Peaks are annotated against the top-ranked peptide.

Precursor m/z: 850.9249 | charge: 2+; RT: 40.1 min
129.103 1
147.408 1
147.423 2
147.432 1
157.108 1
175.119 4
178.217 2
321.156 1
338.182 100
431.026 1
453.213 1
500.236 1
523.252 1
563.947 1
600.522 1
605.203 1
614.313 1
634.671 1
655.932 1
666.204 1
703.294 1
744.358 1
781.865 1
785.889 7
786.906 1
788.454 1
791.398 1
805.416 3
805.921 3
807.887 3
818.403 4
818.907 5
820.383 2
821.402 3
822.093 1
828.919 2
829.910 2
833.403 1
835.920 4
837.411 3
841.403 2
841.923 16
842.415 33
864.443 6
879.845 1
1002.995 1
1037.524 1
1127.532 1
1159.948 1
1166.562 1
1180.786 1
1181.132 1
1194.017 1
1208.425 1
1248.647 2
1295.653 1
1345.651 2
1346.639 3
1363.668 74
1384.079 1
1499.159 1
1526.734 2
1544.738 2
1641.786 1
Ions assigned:
157.108	y1-H2O
175.119	y1
321.156	y2-NH3
338.182	y2
453.213	y3
500.236	int(PSSLD)
820.383	y7-NH3
837.411	y7
841.923	precursor-H2O^2
842.415	precursor-NH3^2
864.443	b7
1037.524	y9
1248.647	b11
1345.651	b12-H2O
1346.639	b12-NH3
1363.668	b12
1526.734	b13
1544.738	y13
Top hit: RFSC[Carbamidomethyl]LSLPSSLDYR, probability 90%
Modifications: carbamidomethylation on C4; Formula: C74H117N21O23S; Mass error: +0.0 ppm; Bonds covered: 6 of 13

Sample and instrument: Sample details: run type: standard. These are HCD spectra. Material: synthetic peptides.